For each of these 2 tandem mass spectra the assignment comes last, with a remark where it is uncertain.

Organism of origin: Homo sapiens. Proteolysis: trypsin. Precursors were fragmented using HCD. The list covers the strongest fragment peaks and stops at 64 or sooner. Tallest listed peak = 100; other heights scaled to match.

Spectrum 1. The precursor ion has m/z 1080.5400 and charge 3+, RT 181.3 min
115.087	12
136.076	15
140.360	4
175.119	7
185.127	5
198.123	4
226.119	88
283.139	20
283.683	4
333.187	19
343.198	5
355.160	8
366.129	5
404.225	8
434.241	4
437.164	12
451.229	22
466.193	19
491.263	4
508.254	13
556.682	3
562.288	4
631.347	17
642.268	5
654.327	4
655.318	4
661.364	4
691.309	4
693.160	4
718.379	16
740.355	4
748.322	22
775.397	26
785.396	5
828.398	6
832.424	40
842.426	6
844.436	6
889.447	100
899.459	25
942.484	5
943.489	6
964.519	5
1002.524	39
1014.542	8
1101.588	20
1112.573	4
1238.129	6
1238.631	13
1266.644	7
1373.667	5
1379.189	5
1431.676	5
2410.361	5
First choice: QEPQPQGPPPAAGAVASYDYLVIGGGSGGLASAR isolated at M+1 (prob. 0.45); else QEPQPQ[+0.9840]GPPPAAGAVASYDYLVIGGGSGGLASAR (prob. 0.40)
Assignments for the first candidate: Y immonium (136.08); y1 (175.12); int LA (185.13); int PQ-CO (198.12); int PQ (226.12); int PQG (283.14); y3 (333.19); int LASA (343.20); b3 (355.16); int SYD (366.13); y4 (404.23); int ASYD (437.16); int PQPQ (451.23); b4-NH3 (466.19); y7 (631.35); b6-NH3 (691.31); y8 (718.38); b7-NH3 (748.32); y9 (775.40); y10 (832.42); y11 (889.45); y12 (1002.52); y13 (1101.59)

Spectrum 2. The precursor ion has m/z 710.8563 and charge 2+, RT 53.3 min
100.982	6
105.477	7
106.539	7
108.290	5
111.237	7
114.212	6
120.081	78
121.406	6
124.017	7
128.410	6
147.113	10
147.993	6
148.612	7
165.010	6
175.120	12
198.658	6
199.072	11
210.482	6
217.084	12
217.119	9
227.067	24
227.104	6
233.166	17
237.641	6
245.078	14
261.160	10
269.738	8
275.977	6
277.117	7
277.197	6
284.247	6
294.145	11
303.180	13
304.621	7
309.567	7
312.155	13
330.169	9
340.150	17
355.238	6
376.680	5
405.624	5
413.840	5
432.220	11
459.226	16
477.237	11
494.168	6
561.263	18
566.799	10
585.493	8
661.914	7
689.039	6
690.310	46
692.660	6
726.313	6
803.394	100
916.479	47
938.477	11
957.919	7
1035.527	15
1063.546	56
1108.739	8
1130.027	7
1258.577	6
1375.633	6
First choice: EN[+0.9840]LFILEEEQR (prob. 0.99)
Assignments: F immonium (120.08); y1 (175.12); a2 (217.08); b2-H2O (227.07); int LF-CO (233.17); b2 (245.08); int LF (261.16); y2 (303.18); a3 (330.17); b3-H2O (340.15); y3 (432.22); y4 (561.26); y5 (690.31); y6 (803.39); y7 (916.48); y8 (1063.55)